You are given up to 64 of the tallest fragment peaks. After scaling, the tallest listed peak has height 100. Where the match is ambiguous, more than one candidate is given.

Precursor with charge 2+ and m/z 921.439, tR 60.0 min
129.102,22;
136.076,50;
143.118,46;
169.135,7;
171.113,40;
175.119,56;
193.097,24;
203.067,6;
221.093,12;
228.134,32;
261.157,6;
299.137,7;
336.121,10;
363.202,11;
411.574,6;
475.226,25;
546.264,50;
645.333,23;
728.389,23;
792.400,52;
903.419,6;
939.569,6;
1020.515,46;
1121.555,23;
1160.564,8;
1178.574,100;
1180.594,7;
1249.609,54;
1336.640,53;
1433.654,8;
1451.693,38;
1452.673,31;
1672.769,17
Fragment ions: y1 +R = 175.12; y4 +GQD = 475.23; y5 +A = 546.26; y6 +V = 645.33; y7 +F = 792.40; y9 +VE = 1020.52; y10 +T = 1121.56; y11 +G = 1178.57; y12 +A = 1249.61; y13 +S = 1336.64; y14 +D = 1451.69; b2 +AV = 171.11; b3 +G = 228.13; y11-H2O = 1160.56; y14-H2O = 1433.65; b10-H2O = 903.42; a2 = 143.12; internal GY-CO = 193.10; internal DS = 203.07; internal GY = 221.09; internal GYD = 336.12; immonium Y = 136.08
Rank 1: AVGYDSAGTVEFVAGQDR - confident
Modified residues: none
Matched intensity: 84%
Cleavages seen: 13 of 17
Order not fixed by the main ion series: A1-V2, V10-E11, G15-D17

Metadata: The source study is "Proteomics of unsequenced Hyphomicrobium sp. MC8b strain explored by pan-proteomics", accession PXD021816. Taxonomy: Hyphomicrobium sp. MC8b. Recorded for this sample: strain: MC8b; material: cells; medium: mineral minimal medium; time: exponential phase; genome: PRJEB40967. The protein sample was treated with trypsin for digestion. Instrument: Q Exactive HF.